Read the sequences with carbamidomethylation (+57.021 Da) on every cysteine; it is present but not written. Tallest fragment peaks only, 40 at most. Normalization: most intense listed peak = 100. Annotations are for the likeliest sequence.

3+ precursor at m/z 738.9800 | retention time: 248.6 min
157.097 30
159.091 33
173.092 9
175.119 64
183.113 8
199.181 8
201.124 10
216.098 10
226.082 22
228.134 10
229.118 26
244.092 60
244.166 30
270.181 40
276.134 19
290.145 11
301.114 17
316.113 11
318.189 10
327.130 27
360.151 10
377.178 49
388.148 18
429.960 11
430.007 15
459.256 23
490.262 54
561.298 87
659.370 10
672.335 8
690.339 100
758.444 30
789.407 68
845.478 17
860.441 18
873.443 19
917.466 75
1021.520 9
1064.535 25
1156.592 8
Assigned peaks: immonium W 159.091, y1+ 175.119, int IS-H2O 183.113, int IS 201.124, int GAV 228.134, int VE 229.118, int AFG 276.134, y2+ 290.145, y3-NH3+ 360.151, y3+ 377.178, y4+ 490.262, y5+ 561.298, y6-H2O+ 672.335, y6+ 690.339, y7+ 789.407, y8+ 860.441, y9+ 917.466, y10+ 1064.535
First choice: [+42.0106]-DQGSCGSCWAFGAVEAISDR, probability 99%
PTMs: acetylation on the N-terminus | Precursor mass error: +3.4 ppm | Share of listed intensity explained: 61% | Organism: Homo sapiens | Order not shown by the fragments: D1-A10

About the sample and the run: In terms of species, the sample is from Homo sapiens. Sample details: material: eutopic endometrial stromal cells; method: SILAC spike-in standard, Q Exactive LC-MS/MS. The sample was digested using trypsin. Fragmentation type: HCD.